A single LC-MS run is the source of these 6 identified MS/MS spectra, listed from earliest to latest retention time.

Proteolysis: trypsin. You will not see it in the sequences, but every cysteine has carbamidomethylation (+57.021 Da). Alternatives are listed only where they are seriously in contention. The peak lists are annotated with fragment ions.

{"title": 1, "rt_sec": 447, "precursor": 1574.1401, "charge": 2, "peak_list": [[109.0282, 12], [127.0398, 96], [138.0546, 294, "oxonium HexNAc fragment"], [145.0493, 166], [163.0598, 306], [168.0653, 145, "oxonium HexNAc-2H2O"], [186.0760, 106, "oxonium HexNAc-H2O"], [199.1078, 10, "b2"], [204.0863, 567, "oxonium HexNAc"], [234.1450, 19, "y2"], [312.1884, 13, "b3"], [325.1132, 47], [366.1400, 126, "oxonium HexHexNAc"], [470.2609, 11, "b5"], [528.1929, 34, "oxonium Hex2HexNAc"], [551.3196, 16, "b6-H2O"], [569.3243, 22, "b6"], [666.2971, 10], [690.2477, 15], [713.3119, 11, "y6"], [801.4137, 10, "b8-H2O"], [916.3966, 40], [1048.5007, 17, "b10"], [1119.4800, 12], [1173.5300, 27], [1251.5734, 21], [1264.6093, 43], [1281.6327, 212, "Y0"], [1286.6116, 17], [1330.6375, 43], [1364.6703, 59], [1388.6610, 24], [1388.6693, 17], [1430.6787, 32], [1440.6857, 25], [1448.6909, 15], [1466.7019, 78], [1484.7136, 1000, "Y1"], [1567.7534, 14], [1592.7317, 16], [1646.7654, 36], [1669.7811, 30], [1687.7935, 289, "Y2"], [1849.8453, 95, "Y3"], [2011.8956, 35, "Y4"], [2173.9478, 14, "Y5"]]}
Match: TPIGTVSYN(HexNAc2Hex9)DSK picked at isotope +1
Certainty: good
Matched intensity: 72%
Observed mass: 3146.266 Da (M+1 peak)

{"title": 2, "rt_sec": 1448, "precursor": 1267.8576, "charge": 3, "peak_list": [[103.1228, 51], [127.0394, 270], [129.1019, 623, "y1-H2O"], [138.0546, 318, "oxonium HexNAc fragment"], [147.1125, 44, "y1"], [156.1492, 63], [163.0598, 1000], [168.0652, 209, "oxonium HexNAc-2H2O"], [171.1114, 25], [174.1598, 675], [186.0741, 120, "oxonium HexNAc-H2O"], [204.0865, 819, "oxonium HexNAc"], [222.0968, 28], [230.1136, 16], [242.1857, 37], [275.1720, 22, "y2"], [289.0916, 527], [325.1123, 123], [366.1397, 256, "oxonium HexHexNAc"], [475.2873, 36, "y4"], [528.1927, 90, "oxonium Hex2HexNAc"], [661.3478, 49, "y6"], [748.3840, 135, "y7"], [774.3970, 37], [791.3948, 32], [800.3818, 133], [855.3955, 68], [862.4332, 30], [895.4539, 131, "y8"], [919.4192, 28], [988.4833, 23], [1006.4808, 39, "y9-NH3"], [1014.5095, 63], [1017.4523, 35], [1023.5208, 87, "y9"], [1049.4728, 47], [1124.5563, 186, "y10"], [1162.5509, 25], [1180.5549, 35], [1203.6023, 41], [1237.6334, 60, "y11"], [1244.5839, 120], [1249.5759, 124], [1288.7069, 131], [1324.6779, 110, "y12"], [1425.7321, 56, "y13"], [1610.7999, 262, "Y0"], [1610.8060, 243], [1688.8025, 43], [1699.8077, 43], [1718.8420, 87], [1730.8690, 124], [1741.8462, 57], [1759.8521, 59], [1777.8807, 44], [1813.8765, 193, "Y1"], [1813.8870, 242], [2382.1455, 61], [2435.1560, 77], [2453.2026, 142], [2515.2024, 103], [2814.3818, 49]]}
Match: N(HexNAc2Hex11)ATSLTQFSADSLQK picked at isotope +2
Certainty: good
Matched intensity: 43%
Observed mass: 3800.551 Da (M+2 peak)

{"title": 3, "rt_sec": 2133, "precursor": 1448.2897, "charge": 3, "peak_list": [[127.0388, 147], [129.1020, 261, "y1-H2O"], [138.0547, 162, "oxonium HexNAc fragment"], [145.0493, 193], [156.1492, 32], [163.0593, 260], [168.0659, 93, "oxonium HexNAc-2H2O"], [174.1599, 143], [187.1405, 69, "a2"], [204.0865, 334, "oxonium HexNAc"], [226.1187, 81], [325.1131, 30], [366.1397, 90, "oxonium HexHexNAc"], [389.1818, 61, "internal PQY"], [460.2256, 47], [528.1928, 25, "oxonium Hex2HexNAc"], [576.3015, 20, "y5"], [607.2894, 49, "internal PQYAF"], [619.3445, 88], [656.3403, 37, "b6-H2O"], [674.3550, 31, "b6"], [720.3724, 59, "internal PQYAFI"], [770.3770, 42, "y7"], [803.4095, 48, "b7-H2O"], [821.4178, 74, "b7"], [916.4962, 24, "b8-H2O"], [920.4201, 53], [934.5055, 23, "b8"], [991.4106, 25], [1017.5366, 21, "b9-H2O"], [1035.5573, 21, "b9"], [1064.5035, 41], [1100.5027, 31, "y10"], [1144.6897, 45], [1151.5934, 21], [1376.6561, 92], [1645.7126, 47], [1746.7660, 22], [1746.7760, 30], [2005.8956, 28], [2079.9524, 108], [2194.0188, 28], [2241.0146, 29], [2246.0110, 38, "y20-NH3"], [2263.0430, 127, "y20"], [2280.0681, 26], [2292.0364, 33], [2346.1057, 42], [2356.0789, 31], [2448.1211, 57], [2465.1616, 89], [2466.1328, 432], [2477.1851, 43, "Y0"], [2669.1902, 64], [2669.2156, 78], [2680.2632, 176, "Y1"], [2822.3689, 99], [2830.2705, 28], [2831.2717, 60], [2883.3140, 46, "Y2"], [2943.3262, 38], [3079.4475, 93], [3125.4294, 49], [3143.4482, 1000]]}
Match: TLPQYAFITPNMTNDGHDSNIK plus an N-glycan near 1865 Da; its composition is open, taking the precursor as the M+1 isotope peak
Certainty: good
Observed mass: 4341.847 Da

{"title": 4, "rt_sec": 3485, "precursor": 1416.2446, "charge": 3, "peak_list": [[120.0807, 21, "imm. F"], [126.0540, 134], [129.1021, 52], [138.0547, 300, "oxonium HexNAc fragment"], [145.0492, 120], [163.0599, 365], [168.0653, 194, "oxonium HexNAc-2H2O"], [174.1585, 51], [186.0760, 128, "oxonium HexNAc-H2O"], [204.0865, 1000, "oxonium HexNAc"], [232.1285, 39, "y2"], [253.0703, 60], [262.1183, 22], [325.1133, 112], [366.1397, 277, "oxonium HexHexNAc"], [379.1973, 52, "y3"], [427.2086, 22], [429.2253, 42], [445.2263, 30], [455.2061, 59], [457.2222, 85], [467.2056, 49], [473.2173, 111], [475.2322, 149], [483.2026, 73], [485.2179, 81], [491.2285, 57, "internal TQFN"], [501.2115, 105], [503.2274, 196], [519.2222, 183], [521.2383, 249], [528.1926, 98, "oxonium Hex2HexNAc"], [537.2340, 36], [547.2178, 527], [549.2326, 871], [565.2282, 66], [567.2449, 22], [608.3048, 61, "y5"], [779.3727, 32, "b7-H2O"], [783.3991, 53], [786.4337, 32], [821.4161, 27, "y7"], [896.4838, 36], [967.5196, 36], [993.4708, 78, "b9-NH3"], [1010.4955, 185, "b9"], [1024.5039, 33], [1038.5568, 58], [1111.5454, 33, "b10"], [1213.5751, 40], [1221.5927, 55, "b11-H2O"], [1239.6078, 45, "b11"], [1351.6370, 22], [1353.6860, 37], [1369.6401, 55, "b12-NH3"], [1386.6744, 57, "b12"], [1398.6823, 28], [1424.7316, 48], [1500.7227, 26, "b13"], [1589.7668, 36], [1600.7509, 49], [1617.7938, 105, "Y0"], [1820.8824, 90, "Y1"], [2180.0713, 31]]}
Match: AYTINSFNVTQFNV plus an N-glycan near 2629 Da; its composition is open
Certainty: good
Observed mass: 4245.712 Da

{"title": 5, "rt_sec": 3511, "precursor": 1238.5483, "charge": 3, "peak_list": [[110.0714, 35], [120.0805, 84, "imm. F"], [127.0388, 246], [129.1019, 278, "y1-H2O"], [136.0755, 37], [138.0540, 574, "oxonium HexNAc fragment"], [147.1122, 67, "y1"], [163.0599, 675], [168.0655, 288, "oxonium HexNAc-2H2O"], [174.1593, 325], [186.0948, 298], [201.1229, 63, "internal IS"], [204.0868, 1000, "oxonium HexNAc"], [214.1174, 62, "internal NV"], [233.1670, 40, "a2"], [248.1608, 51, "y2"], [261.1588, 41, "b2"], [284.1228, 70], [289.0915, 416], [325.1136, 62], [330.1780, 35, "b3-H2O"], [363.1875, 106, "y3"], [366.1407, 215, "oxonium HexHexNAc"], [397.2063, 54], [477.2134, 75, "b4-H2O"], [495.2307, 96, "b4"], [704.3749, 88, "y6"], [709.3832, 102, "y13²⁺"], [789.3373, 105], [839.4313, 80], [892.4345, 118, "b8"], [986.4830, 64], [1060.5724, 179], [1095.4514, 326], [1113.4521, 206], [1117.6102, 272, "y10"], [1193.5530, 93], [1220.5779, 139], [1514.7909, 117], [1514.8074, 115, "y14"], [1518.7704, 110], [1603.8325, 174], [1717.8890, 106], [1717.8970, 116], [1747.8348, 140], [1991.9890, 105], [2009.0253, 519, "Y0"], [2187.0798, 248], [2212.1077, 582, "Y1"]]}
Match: FISM(ox)PSN(HexNAc2Hex8)VSNIVDLLDTK picked at isotope +2
Certainty: good
Matched intensity: 52%
Observed mass: 3712.623 Da (M+2 peak)

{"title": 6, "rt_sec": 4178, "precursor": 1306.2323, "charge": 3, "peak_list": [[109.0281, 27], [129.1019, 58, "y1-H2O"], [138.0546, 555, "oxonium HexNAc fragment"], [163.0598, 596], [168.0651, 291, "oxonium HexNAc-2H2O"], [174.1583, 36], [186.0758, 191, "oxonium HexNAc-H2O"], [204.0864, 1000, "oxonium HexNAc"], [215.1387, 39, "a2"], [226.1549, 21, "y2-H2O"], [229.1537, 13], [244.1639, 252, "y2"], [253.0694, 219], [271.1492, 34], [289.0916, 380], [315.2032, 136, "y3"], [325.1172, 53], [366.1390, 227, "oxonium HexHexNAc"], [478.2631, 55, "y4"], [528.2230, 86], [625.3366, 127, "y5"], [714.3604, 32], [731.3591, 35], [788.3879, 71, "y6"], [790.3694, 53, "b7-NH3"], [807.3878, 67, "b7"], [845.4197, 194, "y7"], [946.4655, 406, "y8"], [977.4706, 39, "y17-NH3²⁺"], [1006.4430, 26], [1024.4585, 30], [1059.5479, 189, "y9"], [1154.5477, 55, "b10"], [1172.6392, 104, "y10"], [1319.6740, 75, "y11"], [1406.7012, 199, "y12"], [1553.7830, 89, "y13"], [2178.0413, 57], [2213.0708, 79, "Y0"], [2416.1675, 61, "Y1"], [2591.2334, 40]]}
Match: EITTTN(HexNAc2Hex8)FSM(ox)LITGYFYAPK picked at isotope +1
Certainty: good
Matched intensity: 74%
Observed mass: 3915.675 Da (M+1 peak)